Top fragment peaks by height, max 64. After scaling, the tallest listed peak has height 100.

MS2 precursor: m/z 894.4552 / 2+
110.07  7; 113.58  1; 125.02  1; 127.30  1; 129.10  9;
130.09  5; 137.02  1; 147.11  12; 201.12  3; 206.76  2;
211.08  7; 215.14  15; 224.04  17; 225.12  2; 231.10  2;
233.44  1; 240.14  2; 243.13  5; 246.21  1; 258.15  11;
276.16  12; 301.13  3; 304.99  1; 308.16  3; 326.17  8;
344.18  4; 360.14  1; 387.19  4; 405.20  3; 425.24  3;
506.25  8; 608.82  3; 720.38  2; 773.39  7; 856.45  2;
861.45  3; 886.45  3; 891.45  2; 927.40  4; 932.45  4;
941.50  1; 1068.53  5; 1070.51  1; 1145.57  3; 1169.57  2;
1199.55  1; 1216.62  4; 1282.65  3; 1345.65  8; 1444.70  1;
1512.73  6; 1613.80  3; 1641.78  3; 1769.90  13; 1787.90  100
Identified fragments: y1 +K (147.11), y2 +E (276.16), y3 +E (405.20), y4 +T (506.25), y6 +TI (720.38), y8 +PD (932.45), y10 +GR (1145.57), y11 +A (1216.62), y11²⁺ (608.82), y12 +E (1345.65), y13 +V (1444.70), y14²⁺ +T (773.39), b2 +EI (243.13), b3 +T (344.18), b8 (856.45), b10 +PD (1068.53), b11 +T (1169.57), b12 +I (1282.65), b14 +TE (1512.73), b15 +E (1641.78), y1-H2O (129.10), y1-NH3 (130.09), y2-H2O (258.15), y3-H2O (387.19), b2-H2O (225.12), b3-H2O (326.17), b4-H2O (425.24), a2 (215.14), a15 (1613.80), parent (1787.90), internal TV (201.12), internal TE (231.10), internal TEE (360.14)
Candidate peptides:
1) EITVEAGRPDTITEEK, probability 0.99
Monoisotopic mass: 1786.8949 Da
Matched intensity: 77%
Cleavages seen: 12 of 15
Protein match: Oxygen-independent coproporphyrinogen-III oxidase-like protein HemZ (hemZ, Q796V8)
Taxon: Bacillus subtilis

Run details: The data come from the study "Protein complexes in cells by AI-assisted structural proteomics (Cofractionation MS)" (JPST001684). organism=Bacillus subtilis subsp. subtilis str. 168. Sample conditions: strain: 168. Cleaved with trypsin. Spectrometer: Q Exactive.